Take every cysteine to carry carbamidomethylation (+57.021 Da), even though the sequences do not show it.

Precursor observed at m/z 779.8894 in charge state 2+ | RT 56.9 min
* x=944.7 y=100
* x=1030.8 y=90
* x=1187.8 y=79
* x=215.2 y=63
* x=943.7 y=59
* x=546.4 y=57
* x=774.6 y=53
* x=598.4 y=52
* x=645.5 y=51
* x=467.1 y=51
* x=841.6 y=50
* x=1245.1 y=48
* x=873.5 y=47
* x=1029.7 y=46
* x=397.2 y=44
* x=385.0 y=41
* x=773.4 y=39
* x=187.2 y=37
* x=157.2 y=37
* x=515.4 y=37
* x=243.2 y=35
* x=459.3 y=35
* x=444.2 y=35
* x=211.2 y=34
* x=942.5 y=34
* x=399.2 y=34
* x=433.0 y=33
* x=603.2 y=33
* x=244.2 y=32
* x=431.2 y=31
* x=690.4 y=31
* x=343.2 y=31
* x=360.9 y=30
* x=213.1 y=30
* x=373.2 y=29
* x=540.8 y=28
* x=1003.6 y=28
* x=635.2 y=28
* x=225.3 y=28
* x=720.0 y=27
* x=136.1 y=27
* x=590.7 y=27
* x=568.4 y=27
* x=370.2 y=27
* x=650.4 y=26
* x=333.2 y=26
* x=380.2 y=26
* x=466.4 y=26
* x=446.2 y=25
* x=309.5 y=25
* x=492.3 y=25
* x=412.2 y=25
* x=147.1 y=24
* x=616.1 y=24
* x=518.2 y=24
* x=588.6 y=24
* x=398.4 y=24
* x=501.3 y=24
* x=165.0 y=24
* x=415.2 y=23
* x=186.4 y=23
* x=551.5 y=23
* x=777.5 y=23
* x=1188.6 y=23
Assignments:
y3 +SAR	333.2
y6 +GGV	546.4
y7 +V	645.5
y8 +E	774.6
y9 +V	873.5
y10 +A	944.7
y13 +DGA	1187.8
b2 +EL	243.2
y1-H2O	157.2
y4-NH3	415.2
b2-H2O	225.3
a2	215.2
y13 13C	1188.6
Top hit: ELEDGAAVEVGGVSAR (high)
Modifications: none
Monoisotopic mass: 1557.7635 Da
Error: +0.5 ppm
Share of listed intensity explained: 27%
Bond coverage: 8 of 15
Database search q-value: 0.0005
From protein: Aminomethyltransferase folate-binding domain-containing protein (DR_0358, Q9RXF5)
Position in protein: 281-296
Precursor neutral mass: 1557.764 Da
Order taken from the database: E1-L2, D4-A6, G11-V13, S14-R16

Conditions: Proteins were proteolysed with trypsin. The experiment used HCD for fragmentation. Low-resolution MS/MS; allow 0.5 m/z on fragment masses.